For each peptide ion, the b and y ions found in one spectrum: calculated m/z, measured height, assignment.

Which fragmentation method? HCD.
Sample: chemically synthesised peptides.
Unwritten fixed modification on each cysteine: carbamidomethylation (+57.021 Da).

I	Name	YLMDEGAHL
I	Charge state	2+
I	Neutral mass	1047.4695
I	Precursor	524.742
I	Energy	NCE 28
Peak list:
  772.329 : 999 "y7"
  277.155 : 305 "b2"
  641.289 : 238 "y6"
  132.102 : 221 "y1"
  269.161 : 210 "y2"
  885.413 : 197 "y8"
  526.262 : 116 "y5"
  397.219 : 50 "y4"
//

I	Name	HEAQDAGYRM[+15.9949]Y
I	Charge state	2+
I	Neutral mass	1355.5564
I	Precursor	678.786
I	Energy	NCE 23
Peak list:
  267.109 : 999 "b2"
  1090.462 : 938 "y9"
  581.231 : 432 "b5"
  776.340 : 397 "y6"
  1219.505 : 230 "y10"
  891.367 : 194 "y7"
  705.302 : 190 "y5"
  1019.425 : 189 "y8"
  338.146 : 154 "b3"
  466.204 : 147 "b4"
  588.249 : 144 "b10^2+"
  652.269 : 143 "b6"
  485.218 : 67 "y3"
  610.256 : 59 "y10^2+"
  514.731 : 56 "b9^2+"
  872.353 : 43 "b8"
  648.281 : 35 "y4"
  329.117 : 33 "y2"
  709.290 : 32 "b7"
//

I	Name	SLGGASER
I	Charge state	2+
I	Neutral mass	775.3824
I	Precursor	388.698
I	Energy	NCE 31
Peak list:
  576.274 : 999 "y6"
  201.123 : 100 "b2"
  175.119 : 94 "y1"
  519.252 : 77 "y5"
  391.194 : 38 "y3"
  462.231 : 26 "y4"
  304.162 : 14 "y2"
  258.145 : 11 "b3"
  689.358 : 10 "y7"
  345.182 : 6 "y7^2+"
  315.166 : 5 "b4"
  231.619 : 2 "y4^2+"
//

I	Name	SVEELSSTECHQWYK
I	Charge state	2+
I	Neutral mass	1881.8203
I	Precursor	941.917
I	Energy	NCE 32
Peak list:
  1325.558 : 999 "y10"
  445.193 : 617 "b4"
  187.108 : 583 "b2"
  1238.526 : 517 "y9"
  316.150 : 462 "b3"
  1438.642 : 299 "y11"
  310.176 : 282 "y2"
  1151.494 : 258 "y8"
  921.404 : 250 "y6"
  496.255 : 249 "y3"
  848.867 : 227 "y13^2+"
  1050.446 : 187 "y7"
  761.373 : 179 "y5"
  147.113 : 167 "y1"
  624.314 : 164 "y4"
  719.825 : 162 "y11^2+"
  663.283 : 138 "y10^2+"
  1567.685 : 118 "y12"
  784.346 : 117 "y12^2+"
  1387.579 : 96 "b12"
  558.277 : 89 "b5"
  1259.521 : 58 "b11"
  645.309 : 39 "b6"
  576.251 : 39 "y8^2+"
  1573.659 : 39 "b13"
  619.767 : 35 "y9^2+"
//